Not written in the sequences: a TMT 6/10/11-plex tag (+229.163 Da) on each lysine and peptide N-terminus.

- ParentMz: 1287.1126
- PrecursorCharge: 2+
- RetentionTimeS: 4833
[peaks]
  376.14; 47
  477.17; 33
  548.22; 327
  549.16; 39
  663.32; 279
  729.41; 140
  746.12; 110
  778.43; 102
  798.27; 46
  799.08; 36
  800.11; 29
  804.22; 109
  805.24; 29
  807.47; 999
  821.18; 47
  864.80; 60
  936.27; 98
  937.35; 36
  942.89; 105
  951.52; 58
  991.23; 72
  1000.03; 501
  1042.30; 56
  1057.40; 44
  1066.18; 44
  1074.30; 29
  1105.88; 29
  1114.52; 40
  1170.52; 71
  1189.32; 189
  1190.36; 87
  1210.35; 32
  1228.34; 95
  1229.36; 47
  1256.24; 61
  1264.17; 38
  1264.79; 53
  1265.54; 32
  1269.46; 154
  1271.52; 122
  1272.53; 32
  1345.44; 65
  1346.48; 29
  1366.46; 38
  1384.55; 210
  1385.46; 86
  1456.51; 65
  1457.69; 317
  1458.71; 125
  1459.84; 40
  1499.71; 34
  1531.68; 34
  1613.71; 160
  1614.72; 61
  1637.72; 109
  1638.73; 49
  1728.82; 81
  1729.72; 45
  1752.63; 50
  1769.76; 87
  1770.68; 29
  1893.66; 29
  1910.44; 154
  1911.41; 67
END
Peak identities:
- y1, 376.14
- y2, 477.17
- y3, 548.22
- y4, 663.32
- y5, 778.43
- y7, 1042.30
- y10, 1384.55
- y11, 1499.71
- y14, 1769.76
- y15^2, 942.89
- y16^2, 991.23
- b5, 804.22
- b8, 1074.30
- b9, 1189.32
- b11, 1345.44
- b12, 1531.68
- b15, 1910.44
- y8-18, 1210.35
- y10-18, 1366.46
- y13-18, 1637.72
- y14-17, 1752.63
- b8-17, 1057.40
- b15-17, 1893.66
- y8 or b10-18, 1228.34
- y3 M+1, 549.16
- b5 M+1, 805.24
- b9 M+1, 1190.36
- b11 M+1, 1346.48
- y10 M+1, 1385.46
- y14 M+1, 1770.68
- b15 M+1, 1911.41
Leading candidate: QYAN[Ammonia-loss]DNGVDGVWTYDDATK
Certainty: 0.25
Runners-up: Q[Ammonia-loss]YANDNGVDGVWTYDDATK (0.25); QYANDN[Ammonia-loss]GVDGVWTYDDATK (0.20); anything else (0.30)
The fragments leave the site open.
Measured neutral mass: 2572.211 Da

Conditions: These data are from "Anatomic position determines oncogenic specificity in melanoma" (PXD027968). The biological material was derived from Homo sapiens. Sample conditions: strain: WM3918; material: melanoma cells; genotype: CRKL overexpression; extract: anti-V5 immunoprecipitation; multiplexed groups: V5-tagged CRKL bait (6 replicates) and untagged CRKL control (5 replicates). Protease: trypsin. Precursors were fragmented using CID; instrument: Orbitrap Fusion Lumos. Fragment masses are of low resolution, good to about 0.5 m/z.